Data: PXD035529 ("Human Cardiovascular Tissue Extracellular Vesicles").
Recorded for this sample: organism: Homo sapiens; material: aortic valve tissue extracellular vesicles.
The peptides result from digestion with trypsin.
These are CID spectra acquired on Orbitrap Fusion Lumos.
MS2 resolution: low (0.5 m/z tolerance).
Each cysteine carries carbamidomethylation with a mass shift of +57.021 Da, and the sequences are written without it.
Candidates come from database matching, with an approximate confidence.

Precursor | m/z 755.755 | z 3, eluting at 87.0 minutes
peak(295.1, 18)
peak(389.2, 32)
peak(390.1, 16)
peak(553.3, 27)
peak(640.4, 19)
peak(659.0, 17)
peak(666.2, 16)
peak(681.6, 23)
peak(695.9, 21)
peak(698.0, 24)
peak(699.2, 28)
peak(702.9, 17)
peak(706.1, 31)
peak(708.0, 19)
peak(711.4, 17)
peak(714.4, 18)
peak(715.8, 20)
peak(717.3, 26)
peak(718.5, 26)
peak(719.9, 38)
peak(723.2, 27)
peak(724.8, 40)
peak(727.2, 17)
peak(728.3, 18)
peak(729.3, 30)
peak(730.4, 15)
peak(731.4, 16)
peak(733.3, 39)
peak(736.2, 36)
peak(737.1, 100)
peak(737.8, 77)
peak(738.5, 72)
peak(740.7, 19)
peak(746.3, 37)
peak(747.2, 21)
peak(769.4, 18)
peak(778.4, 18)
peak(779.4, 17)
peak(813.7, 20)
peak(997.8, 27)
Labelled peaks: 553.3 y5, 640.4 y6, 769.4 y7, 717.3 b6, 813.7 b14²⁺, 997.8 b18²⁺
Best match: ELLDFVPKLDQVVESPAIPR (fairly high, 90%)
Elemental formula: C104H169N25O31 | Calculated monoisotopic mass: 2264.2416 Da | Bonds covered: 5 of 19 | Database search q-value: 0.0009 | Organism: Homo sapiens | Residues the ladder does not order: E1-V6, P7-V13, P16-I18, P19-R20